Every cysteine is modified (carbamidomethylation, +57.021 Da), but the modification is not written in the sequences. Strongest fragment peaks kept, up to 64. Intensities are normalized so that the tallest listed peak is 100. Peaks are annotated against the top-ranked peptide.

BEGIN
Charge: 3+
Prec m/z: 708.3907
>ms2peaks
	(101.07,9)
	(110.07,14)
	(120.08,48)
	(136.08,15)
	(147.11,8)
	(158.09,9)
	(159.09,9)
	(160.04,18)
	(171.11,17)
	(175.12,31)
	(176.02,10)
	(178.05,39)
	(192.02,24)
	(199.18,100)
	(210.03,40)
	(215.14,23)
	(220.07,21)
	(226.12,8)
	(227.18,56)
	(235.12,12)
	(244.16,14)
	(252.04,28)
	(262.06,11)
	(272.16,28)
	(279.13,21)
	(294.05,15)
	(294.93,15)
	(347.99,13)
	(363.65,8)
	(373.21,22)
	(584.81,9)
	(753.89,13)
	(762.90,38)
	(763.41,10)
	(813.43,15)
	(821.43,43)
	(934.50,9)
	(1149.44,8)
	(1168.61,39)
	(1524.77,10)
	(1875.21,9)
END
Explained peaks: H immonium at 110.07; Y immonium at 136.08; y1-NH3 at 158.09; int(GI) at 171.11; y1 at 175.12; a2 at 199.18; int(LT) at 215.14; b2 at 227.18; int(PH) at 235.12; int(LTG) at 272.16; y11^2 at 584.81; y15-H2O^2 at 753.89; y15^2 at 762.90; y16^2 at 813.43; y8 at 821.43; y9 at 934.50; y11 at 1168.61; y15 at 1524.77
Proposed sequence: ILTGITPTGTPHLGNYAGAIR
Certainty: good, 90%
PTMs: none | Calculated monoisotopic mass: 2122.1535 Da | Matched intensity: 54% | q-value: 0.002

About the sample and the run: Cleaved with trypsin. The mass spectrometer used for acquisition was Orbitrap Fusion. These are deconvoluted peaks, so an ion of higher charge, the precursor included, can appear at its 1+ m/z.